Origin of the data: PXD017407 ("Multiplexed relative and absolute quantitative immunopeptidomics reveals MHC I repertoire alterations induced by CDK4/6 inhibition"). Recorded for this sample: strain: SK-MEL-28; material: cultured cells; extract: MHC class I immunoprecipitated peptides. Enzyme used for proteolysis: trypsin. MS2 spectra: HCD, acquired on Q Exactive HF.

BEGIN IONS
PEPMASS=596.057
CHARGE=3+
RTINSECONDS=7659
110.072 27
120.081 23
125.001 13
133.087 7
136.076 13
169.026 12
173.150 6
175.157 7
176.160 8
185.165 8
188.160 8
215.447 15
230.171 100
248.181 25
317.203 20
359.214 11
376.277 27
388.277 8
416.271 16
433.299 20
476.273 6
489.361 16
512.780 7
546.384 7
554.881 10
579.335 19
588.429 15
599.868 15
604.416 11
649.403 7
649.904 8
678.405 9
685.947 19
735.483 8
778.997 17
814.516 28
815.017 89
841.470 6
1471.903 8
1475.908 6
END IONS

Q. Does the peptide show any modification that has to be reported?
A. Yes; a TMT 6/10/11-plex tag on the N-terminus, a TMT 6/10/11-plex tag on K6 and a TMT 6/10/11-plex tag on K9.

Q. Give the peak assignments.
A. y1 +K[+229.1629] (376.28), y2 +L (489.36), y3 +V (588.43), y5^2 +YK[+229.1629] (554.88), y6^2 +V (604.42), y7^2 +Y (685.95), y8^2 +V (735.48), b1 +[+229.1629]-S (317.20), b2 +V (416.27), b3 +Y (579.34), b4 +V (678.41), b5 +Y (841.47), b6^2 +K[+229.1629] (599.87), b7^2 +V (649.40), a2 (388.28), Y immonium (136.08), intact tag (230.17), b7^2 isotope (649.90)

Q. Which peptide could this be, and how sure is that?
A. [+229.1629]-SVYVYK[+229.1629]VLK[+229.1629]
Certainty: 0.99

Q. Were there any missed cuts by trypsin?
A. Yes, 1: after K6.

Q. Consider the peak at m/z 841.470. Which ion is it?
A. mz=841.470; ion=b5; description=the first 5 residues (SVYVY), charge 1+

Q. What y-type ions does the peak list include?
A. y1, y2, y3, y5, y6, y7 and y8.